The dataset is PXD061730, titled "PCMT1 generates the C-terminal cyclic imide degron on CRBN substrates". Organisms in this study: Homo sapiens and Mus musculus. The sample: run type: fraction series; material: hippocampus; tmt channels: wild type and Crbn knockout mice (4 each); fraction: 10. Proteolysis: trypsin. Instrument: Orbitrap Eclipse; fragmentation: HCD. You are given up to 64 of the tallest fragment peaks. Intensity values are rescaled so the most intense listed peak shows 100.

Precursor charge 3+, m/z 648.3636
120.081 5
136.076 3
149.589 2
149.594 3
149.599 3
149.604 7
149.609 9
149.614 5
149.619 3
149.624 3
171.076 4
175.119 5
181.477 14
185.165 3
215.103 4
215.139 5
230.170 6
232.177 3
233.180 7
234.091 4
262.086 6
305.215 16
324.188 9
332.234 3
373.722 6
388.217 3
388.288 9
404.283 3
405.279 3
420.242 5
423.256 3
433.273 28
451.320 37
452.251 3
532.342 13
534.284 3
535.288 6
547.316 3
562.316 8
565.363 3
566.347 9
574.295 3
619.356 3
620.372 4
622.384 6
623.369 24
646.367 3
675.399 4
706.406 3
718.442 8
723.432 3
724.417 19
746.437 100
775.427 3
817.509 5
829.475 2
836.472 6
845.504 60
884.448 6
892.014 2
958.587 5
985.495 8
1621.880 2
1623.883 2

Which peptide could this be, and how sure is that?
[TMTpro]-QVDVVITC[Carbamidomethyl]TGN[Deamidated]K[TMTpro] - near certain

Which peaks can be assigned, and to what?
{"451.320": "y1 +K[TMTpro]", "566.347": "y2 +N[Deamidated]", "623.369": "y3 +G", "724.417": "y4 +T", "884.448": "y5 +C[Carbamidomethyl]", "985.495": "y6 +T", "433.273": "b1 +[TMTpro]-Q", "532.342": "b2 +V", "746.437": "b4 +DV", "845.504": "b5 +V", "958.587": "b6 +I", "706.406": "y4-H2O", "405.279": "a1", "718.442": "a4", "817.509": "a5", "215.103": "int(VD)", "215.139": "int(IT)", "234.091": "int(TC[Carbamidomethyl]-CO)", "262.086": "int(TC[Carbamidomethyl])", "305.215": "whole tag"}

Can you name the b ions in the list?
b1, b2, b4, b5 and b6.

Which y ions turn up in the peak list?
y1, y2, y3, y4, y5 and y6.

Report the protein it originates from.
S-adenosylhomocysteine hydrolase-like protein 1 (AHCYL1, O43865, Homo sapiens), residues 366 to 377.